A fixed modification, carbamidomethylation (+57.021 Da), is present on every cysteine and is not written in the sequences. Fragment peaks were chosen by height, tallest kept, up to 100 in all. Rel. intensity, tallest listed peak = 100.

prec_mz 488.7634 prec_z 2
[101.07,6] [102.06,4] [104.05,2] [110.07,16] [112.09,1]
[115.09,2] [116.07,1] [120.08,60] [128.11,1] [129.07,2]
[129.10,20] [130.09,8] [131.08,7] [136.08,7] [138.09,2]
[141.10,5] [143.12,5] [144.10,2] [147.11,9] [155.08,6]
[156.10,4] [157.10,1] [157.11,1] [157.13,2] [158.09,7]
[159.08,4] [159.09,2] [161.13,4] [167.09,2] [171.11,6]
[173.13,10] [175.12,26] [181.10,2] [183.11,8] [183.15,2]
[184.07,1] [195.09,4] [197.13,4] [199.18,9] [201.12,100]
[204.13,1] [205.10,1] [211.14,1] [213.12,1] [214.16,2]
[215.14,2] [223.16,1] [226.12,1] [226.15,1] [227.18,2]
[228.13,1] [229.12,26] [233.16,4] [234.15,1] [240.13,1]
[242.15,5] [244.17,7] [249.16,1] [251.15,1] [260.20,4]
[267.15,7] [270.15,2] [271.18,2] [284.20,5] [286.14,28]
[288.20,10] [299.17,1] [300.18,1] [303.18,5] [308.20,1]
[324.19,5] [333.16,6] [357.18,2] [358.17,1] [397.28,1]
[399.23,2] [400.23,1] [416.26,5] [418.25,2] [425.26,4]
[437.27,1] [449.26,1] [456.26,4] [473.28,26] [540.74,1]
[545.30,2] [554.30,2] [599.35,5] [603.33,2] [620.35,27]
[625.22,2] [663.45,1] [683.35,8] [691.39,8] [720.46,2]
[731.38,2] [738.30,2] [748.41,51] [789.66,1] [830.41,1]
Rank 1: DLGAFGLGAR
How sure: confident
Modifications: none
Chemical formula: C43H69N13O13
Explained intensity: 62%
Bond coverage: 8 of 9
Source protein: Nuclear pore protein (NCU01702, Q7RVQ2)
Residues: 290-299
Species: Neurospora crassa
Ion assignments: a(2)+ = 201.12, immonium F = 120.08, y(8)+ = 748.41, b(3)+ = 286.14, y(6)+ = 620.35, y(5)+ = 473.28, b(2)+ = 229.12, y(1)+ = 175.12, y(7)+ = 691.39, y(1)-NH3+ = 158.09, internal GA-CO = 101.07, internal LG = 171.11, internal GAFG = 333.16, internal LGA = 242.15, y(3)+ = 303.18, internal LG-CO = 143.12, y(4)+ = 416.26, y(5)-NH3+ = 456.26, internal GA = 129.07, b(8)+ = 731.38, y(4)-NH3+ = 399.23, b(4)+ = 357.18, y(6)-NH3+ = 603.33, internal FG = 205.10, immonium R-NH3 = 112.09, y(1)-H2O+ = 157.11, internal GLGA = 299.17, internal GLG = 228.13

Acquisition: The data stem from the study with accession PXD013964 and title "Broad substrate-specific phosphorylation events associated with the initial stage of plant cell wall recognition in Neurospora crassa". The sample material stems from Neurospora crassa. Cleavage enzyme: trypsin. The measurements were made on Q Exactive.